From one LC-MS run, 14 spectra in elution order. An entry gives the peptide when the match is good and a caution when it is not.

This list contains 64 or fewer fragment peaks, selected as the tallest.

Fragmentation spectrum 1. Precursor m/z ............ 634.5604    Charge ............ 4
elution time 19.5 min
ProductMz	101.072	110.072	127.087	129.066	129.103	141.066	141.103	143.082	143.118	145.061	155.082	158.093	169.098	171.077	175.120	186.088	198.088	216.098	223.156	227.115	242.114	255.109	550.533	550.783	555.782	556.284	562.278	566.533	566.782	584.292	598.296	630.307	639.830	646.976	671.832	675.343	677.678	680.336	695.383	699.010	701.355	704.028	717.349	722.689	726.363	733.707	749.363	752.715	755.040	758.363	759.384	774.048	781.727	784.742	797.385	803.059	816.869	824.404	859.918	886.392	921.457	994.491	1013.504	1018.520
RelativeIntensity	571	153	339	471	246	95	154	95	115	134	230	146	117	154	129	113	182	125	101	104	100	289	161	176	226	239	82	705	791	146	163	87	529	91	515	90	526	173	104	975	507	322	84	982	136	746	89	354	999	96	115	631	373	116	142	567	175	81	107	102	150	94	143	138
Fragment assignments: y1 +R = 175.12, y7 = 759.38, y13++ = 671.83, y19+++ = 646.98, y21+++ +GV = 699.01, y22+++ +A = 722.69, y23+++ +P = 755.04, y24+++ +G = 774.05, y25+++ +S = 803.06, b2 +GA = 129.07, b3 +S = 216.10, b19++ = 824.40, y1-NH3 = 158.09, b3-H2O = 198.09, b4-H2O = 255.11, a2 = 101.07, prec-NH3++++ = 630.31, internal GP-CO = 127.09, internal PA-CO = 141.10, internal P[Oxidation]G-CO = 143.08, internal SG = 145.06, internal GP = 155.08, internal PA = 169.10, internal P[Oxidation]G = 171.08, internal SGP = 242.11
Peptide call: GASGPAGVRGPNGDAGRP[Oxidation]GEP[Oxidation]GLMGP[Oxidation]R [less likely, 25%] / GASGPAGVRGPNGDAGRP[Oxidation]GEP[Oxidation]GLM[Oxidation]GPR [less likely, 15%]

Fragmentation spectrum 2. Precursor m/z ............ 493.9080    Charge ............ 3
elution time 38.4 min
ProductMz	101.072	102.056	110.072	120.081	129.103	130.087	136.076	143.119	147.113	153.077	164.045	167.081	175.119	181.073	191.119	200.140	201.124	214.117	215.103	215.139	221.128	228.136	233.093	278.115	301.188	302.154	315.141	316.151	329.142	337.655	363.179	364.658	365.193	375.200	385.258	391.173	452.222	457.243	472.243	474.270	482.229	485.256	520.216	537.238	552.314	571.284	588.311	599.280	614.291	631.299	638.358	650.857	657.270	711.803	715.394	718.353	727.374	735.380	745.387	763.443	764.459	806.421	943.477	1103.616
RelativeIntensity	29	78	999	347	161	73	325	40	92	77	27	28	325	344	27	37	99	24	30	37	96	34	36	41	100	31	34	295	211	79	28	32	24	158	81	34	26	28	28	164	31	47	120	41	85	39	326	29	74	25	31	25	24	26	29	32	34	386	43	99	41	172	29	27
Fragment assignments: y1 +R = 175.12, y3 +AE = 375.20, y4 +V = 474.27, y5 +N = 588.31, y6 +F = 735.38, y7 +A = 806.42, y8 +H = 943.48, y8++ = 472.24, b1 +[Carbamyl]-H = 181.07, b4 +NLE = 537.24, b5++ +H = 337.66, y4-NH3 = 457.24, y5-NH3 = 571.28, y6-NH3 = 718.35, b3-NH3 = 391.17, b4-NH3 = 520.22, b5-NH3 = 657.27, b5-NH3++ = 329.14, b6-NH3++ = 364.66, a1 = 153.08, internal NL-CO = 200.14, internal NV = 214.12, internal NL = 228.14, imm E = 102.06, imm H = 110.07, imm F = 120.08
Peptide call: [Carbamyl]-HNLEHAFNVAER [highly likely, 90%]
Modifications: carbamylation on the N-terminus

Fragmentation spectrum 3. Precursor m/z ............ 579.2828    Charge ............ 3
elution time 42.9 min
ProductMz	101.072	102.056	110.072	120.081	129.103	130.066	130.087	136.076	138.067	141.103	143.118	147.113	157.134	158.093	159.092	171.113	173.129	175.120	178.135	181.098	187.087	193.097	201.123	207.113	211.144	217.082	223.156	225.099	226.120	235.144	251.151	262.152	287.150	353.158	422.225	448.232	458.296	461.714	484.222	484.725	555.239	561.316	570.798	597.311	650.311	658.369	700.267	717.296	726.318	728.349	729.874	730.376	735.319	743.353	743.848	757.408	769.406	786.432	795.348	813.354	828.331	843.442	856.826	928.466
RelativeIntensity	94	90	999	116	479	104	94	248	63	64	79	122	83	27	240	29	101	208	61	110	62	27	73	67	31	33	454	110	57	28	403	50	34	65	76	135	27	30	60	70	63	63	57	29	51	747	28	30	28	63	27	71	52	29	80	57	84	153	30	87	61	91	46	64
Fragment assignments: y1 +R = 175.12, y2 +S = 262.15, y3 +W = 448.23, y4 +L = 561.32, y5 +P = 658.37, y6 +Q = 786.43, y11++ = 650.31, y12++ +W = 743.35, b2 +HL = 251.15, b6 = 726.32, b7 +S = 813.35, y1-NH3 = 158.09, y6-NH3 = 769.41, b7-H2O = 795.35, a2 = 223.16, internal PL = 211.14, internal SH = 225.10, internal QP = 226.12, internal SHQ = 353.16, imm Q = 101.07, imm H = 110.07, imm W = 159.09
Peptide call: HLWSSDSHQPLWSR [almost certain, 99%]
Modifications: none

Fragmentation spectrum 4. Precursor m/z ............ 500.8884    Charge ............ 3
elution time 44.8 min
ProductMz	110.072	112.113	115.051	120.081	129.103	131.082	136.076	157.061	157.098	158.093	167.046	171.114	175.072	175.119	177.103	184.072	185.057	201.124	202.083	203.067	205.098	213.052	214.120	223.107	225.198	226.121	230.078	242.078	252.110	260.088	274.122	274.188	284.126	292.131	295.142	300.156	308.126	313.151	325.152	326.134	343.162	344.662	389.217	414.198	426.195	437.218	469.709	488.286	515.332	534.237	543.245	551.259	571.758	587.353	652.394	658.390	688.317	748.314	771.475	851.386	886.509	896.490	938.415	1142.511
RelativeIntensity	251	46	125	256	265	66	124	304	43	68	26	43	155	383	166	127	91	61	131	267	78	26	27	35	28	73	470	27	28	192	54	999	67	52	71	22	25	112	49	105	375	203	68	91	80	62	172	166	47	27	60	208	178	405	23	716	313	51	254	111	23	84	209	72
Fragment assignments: y1 +R = 175.12, y3 +FD = 437.22, y4 +N = 551.26, y5 +H = 688.32, y5++ = 344.66, y6 +Y = 851.39, y6++ = 426.20, y7 +S = 938.42, y7++ = 469.71, y8++ +F = 543.25, y9 +G = 1142.51, y9++ = 571.76, b2 +SD = 203.07, b3 +G = 260.09, y1-NH3 = 158.09, y4-NH3 = 534.24, b2-H2O = 185.06, b3-H2O = 242.08, a2 = 175.07, internal GVG = 214.12, internal GFS = 292.13, imm H = 110.07, imm F = 120.08, imm Y = 136.08
Peptide call: SDGVGFSYHNFDR [almost certain, 99%]
Modifications: none

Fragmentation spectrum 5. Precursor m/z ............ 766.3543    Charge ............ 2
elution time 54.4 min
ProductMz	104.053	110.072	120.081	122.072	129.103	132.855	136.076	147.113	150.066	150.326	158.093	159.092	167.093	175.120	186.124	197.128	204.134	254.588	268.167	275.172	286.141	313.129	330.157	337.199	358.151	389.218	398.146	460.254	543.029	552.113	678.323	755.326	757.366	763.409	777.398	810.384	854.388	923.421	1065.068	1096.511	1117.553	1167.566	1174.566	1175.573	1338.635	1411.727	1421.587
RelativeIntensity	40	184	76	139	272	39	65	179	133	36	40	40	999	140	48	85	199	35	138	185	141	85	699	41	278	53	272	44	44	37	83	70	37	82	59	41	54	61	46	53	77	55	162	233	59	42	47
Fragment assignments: y1 +K = 147.11, y2 +G = 204.13, y3 +A = 275.17, y4 +N = 389.22, y5 +A = 460.25, y7 +SM = 678.32, y8 +V = 777.40, y11 +PGW = 1117.55, y12 +G = 1174.57, b2 +[Carbamidomethyl]-HY = 358.15, b6 = 755.33, b7 +V = 854.39, y1-H2O = 129.10, y2-H2O = 186.12, b8-H2O = 923.42, a1 = 167.09, a2 = 330.16, prec-H2O++ = 757.37, imm M = 104.05, imm H = 110.07, imm Y = 136.08, imm W = 159.09, y12 isotope = 1175.57
Peptide call: [Carbamidomethyl]-HYGPGWVSMANAGK [less likely, 25%] / H[Carbamidomethyl]YGPGWVSMANAGK [less likely, 10%]

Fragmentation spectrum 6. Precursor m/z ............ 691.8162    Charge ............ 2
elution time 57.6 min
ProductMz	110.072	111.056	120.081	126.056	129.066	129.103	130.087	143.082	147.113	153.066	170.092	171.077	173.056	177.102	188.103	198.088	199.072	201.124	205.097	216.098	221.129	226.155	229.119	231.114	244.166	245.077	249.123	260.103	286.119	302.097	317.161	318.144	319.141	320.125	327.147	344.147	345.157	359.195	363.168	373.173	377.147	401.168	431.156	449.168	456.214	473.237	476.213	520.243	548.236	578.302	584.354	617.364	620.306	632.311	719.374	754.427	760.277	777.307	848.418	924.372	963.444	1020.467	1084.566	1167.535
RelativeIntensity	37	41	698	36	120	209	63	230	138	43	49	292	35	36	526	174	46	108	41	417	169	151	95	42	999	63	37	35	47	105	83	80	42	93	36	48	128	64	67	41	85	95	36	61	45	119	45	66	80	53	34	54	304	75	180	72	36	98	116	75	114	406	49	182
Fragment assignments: y1 +K = 147.11, y2 +P = 244.17, y3 +D = 359.20, y4 +N = 473.24, y5 +F = 620.31, y6 +V = 719.37, y7 +E = 848.42, y8 +D = 963.44, y9 +G = 1020.47, y10 +F = 1167.54, b2 +NT = 216.10, b3 +F = 363.17, y1-H2O = 129.10, y1-NH3 = 130.09, y2-H2O = 226.16, y4-NH3 = 456.21, b2-H2O = 198.09, b2-NH3 = 199.07, b3-H2O = 345.16, a2 = 188.10, internal GD = 173.06, internal FG-CO = 177.10, internal EV-CO = 201.12, internal FG = 205.10, internal TF-CO = 221.13, internal EV = 229.12, internal TF-H2O = 231.11, internal DE = 245.08, internal TF = 249.12, internal GDE = 302.10, internal FGD = 320.13, internal DEV = 344.15, internal FND = 377.15, internal GDEV = 401.17, internal FGDE = 449.17, internal VFND = 476.21, imm F = 120.08
Peptide call: NTFGDEVFNDPK [almost certain, 99%]
Modifications: none

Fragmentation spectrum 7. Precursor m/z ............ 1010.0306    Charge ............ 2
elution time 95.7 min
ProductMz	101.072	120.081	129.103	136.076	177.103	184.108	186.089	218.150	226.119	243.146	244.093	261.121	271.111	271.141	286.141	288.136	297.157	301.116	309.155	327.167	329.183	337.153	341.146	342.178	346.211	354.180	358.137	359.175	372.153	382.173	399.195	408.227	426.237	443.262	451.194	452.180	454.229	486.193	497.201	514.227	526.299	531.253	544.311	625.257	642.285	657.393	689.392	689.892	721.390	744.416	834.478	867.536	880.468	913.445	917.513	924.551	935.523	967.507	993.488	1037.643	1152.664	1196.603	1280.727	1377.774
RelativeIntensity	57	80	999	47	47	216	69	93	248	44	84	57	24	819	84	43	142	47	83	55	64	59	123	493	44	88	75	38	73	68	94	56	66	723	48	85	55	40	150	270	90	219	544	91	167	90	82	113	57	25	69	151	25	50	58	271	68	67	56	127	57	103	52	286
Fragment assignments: y2 +AK = 218.15, y3 +Q = 346.21, y4 +P = 443.26, y5 +T = 544.31, y6 +I = 657.39, y8 +PL = 867.54, y9 +G = 924.55, y10 +L = 1037.64, y11 +D = 1152.66, y13 +GA = 1280.73, y14 +P = 1377.77, y14++ = 689.39, b2 +[Carbamidomethyl]-VN = 271.14, b3 +A = 342.18, b4 +G = 399.20, b5 +D = 514.23, b6 +Q = 642.29, y3-NH3 = 329.18, y4-NH3 = 426.24, y5-H2O = 526.30, y15-H2O++ = 744.42, b4-NH3 = 382.17, b5-NH3 = 497.20, b6-NH3 = 625.26, a1 = 129.10, a2 = 243.15, internal NA = 186.09, internal QP = 226.12, internal DQ = 244.09, internal DLG = 286.14, internal PQA = 297.16, internal GDQ = 301.12, internal TPQ-H2O = 309.16, internal TPQ = 327.17, internal DQP = 341.15, internal QPGA = 354.18, internal NAGD = 358.14, internal AGDQ = 372.15, internal PGADL = 454.23, imm Q = 101.07, y14++ isotope = 689.89
Peptide call: [Carbamidomethyl]-VNAGDQPGADLGPLITPQAK [more likely than not, 70%]

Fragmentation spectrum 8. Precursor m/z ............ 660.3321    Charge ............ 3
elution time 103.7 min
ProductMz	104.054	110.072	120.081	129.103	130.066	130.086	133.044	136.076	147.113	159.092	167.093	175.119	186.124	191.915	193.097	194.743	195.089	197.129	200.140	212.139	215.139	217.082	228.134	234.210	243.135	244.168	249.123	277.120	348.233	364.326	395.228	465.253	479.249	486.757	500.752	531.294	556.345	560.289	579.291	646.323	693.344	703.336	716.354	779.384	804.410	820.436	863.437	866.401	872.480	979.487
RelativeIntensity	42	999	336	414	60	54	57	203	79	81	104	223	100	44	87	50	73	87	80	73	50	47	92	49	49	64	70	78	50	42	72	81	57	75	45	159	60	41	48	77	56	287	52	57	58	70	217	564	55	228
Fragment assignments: y1 +R = 175.12, y4 +NLE = 531.29, y5 +D = 646.32, y6 +G = 703.34, y7 +Y = 866.40, y8 +I = 979.49, y14++ = 779.38, b2 +[Carbamyl]-AL = 228.13, b9 = 863.44, b10++ +H = 500.75, b6-H2O = 560.29, a2 = 200.14, internal GH-CO = 167.09, internal GH = 195.09, internal LE-CO = 215.14, internal LE = 243.14, imm H = 110.07, imm Y = 136.08
Peptide call: [Carbamyl]-ALGHGVDLGHIYGDNLER [highly likely, 85%]
Modifications: carbamylation on the N-terminus

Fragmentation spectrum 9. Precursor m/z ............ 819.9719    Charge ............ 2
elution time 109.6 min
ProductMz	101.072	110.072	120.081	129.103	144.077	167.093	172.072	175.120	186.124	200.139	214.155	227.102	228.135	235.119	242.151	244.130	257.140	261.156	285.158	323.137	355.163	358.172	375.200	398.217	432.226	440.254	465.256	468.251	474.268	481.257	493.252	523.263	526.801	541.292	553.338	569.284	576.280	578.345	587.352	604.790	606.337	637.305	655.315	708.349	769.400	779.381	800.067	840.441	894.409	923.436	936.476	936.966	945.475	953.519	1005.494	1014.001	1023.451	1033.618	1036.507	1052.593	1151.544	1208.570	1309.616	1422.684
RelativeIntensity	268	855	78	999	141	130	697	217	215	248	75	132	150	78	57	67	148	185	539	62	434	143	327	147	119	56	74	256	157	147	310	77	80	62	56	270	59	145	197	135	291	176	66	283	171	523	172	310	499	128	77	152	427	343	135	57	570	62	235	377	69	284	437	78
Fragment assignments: y2 +NK = 261.16, y3 +N = 375.20, y4 +V = 474.27, y5 +L = 587.35, b2 +[Carbamidomethyl]-GL = 228.14, b4 +QH = 493.25, b5 +L = 606.34, b6 +Y = 769.40, b7 +A = 840.44, b8 +L = 953.52, b9 +V = 1052.59, b9++ = 526.80, y1-H2O = 129.10, y2-NH3 = 244.13, y3-NH3 = 358.17, a2 = 200.14, a4 = 465.26, a5 = 578.35, imm Q = 101.07, imm H = 110.07
Peptide call: [Carbamidomethyl]-GLQHLYALVLVNNK [less likely, 30%] / GLQH[Carbamidomethyl]LYALVLVNNK [less likely, 15%]

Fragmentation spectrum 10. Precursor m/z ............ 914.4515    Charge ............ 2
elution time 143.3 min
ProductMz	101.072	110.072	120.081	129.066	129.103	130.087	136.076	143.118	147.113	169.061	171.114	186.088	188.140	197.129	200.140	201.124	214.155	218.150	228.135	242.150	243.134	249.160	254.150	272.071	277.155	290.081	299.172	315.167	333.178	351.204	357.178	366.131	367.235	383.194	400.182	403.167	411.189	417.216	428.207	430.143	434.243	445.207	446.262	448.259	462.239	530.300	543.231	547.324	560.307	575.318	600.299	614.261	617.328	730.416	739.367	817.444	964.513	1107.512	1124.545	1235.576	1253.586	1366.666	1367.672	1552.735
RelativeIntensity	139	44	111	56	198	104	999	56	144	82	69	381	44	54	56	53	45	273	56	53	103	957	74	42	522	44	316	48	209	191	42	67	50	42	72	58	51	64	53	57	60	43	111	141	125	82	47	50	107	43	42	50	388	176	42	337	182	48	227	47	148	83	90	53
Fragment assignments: y1 +K = 147.11, y2 +A = 218.15, y3 +D = 333.18, y4 +L = 446.26, y5 +N = 560.31, y6 +G = 617.33, y7 +L = 730.42, y8 +S = 817.44, y9 +F = 964.51, y10 +C[Carbamidomethyl] = 1124.55, y11 +E = 1253.59, y12 +L = 1366.67, b2 +YL = 277.16, b4 +GQ = 462.24, b5 +L = 575.32, y1-H2O = 129.10, y1-NH3 = 130.09, y2-H2O = 200.14, y2-NH3 = 201.12, y3-H2O = 315.17, y6-NH3 = 600.30, y10-NH3 = 1107.51, y11-H2O = 1235.58, b4-NH3 = 445.21, a2 = 249.16, a4 = 434.24, a5 = 547.32, internal LG-CO = 143.12, internal LG = 171.11, internal GQ = 186.09, internal QL-CO = 214.16, internal NL = 228.14, internal QL = 242.15, internal LE = 243.13, internal EC[Carbamidomethyl]-H2O = 272.07, internal EC[Carbamidomethyl] = 290.08, internal LGQ = 299.17, internal GNLD = 400.18, internal LEC[Carbamidomethyl] = 403.17, imm Q = 101.07, imm F = 120.08, imm Y = 136.08, y12 isotope = 1367.67
Peptide call: YLGQLEC[Carbamidomethyl]FSLGNLDAK [almost certain, 99%]
Modifications: carbamidomethylation on C7

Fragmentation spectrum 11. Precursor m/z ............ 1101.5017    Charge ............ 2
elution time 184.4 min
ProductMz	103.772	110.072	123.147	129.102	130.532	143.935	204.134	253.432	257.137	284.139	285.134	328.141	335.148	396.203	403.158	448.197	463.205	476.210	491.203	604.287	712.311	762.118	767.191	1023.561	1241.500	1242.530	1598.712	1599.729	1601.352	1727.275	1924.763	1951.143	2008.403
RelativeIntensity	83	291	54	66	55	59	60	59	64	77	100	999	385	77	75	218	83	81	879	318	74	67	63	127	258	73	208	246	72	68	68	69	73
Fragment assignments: y2 +C[Carbamidomethyl]R = 335.15, y5 +VYD = 712.31, y10 = 1241.50, y13 +PFL = 1598.71, b2 +[Carbamyl]-FH = 328.14, b3 +Y = 491.20, b4 +L = 604.29, a3 = 463.21, imm H = 110.07
Peptide call: [Carbamyl]-FHYLPFLPSTEDVYDC[Carbamidomethyl]R [less likely, 35%]

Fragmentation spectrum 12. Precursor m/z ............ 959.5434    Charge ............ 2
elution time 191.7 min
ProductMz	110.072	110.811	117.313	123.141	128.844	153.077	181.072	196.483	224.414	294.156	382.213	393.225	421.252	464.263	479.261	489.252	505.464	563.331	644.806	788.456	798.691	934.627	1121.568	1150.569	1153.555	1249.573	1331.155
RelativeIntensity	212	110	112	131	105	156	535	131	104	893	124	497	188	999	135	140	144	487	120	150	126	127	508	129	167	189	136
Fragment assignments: y4 = 479.26, b1 +[Carbamyl]-H = 181.07, b2 +I = 294.16, b3 +V = 393.23, b4 +A = 464.26, b5 +V = 563.33, a1 = 153.08, imm H = 110.07
Peptide call: [Carbamyl]-HIVAVLPEIDPVLFQGK [about even, 40%]

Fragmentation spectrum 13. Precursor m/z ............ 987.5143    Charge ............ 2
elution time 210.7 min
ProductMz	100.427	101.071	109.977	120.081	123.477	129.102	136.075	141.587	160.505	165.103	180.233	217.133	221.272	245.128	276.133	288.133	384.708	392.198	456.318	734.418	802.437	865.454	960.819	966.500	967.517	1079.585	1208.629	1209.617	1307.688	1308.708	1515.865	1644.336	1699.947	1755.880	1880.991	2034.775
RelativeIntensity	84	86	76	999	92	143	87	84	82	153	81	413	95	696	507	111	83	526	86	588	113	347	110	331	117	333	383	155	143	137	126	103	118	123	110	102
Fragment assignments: y6 = 734.42, y7 +M = 865.45, y8 +T = 966.50, y9 +L = 1079.59, y10 +E = 1208.63, y11 +V = 1307.69, b2 +FQ = 276.13, internal PF-CO = 217.13, internal PF = 245.13, imm Q = 101.07, imm F = 120.08, imm Y = 136.08
Peptide call: FQPFFVELTMPYSVIR [highly likely, 90%]
Modifications: none

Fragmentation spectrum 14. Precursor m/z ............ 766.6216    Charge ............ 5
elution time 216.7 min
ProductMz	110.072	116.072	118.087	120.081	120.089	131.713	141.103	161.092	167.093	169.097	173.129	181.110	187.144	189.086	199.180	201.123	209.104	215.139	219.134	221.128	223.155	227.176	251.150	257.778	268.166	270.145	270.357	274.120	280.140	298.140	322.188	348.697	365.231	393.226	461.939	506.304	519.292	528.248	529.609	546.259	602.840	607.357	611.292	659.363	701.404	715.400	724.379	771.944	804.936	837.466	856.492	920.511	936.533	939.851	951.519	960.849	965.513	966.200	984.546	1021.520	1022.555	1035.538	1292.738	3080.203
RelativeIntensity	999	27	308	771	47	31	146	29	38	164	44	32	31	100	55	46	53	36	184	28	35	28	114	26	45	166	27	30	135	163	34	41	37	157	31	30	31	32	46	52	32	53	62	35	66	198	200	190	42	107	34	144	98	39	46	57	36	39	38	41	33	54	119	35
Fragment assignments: y1 +V = 118.09, y2 +T = 219.13, b2 +LL = 227.18, b5 +SHC[Carbamidomethyl] = 611.29, b6 +L = 724.38, b7 +L = 837.47, b8 +V = 936.53, b9++ +T = 519.29, b12 +LAA = 1292.74, b13++ +H = 715.40, b14++ +L = 771.94, b17++ +PAE = 920.51, y2-H2O = 201.12, a2 = 199.18, internal PA-CO = 141.10, internal ST-CO = 161.09, internal PA = 169.10, internal AH-CO = 181.11, internal TL-CO = 187.14, internal ST = 189.09, internal AH = 209.10, internal TL = 215.14, internal HL-CO = 223.16, internal HL = 251.15, internal PAV = 268.17, internal TPA = 270.15, internal C[Carbamidomethyl]L = 274.12, internal AAH = 280.14, internal PAE = 298.14, internal AHL = 322.19, internal LAAH = 393.23, internal PAEFT = 546.26, imm H = 110.07, imm F = 120.08
Peptide call: LLSHC[Carbamidomethyl]LLVTLAAHLPAEFTPAVHASLDKFLASVSTV [highly likely, 90%]
Modifications: carbamidomethylation on C5

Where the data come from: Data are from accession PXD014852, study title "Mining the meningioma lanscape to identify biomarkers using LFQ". Organism: Homo sapiens. Sample conditions: material: brain tumor tissue; clinical group: meningioma. Proteins were proteolysed with trypsin. Measured on Q Exactive (HCD).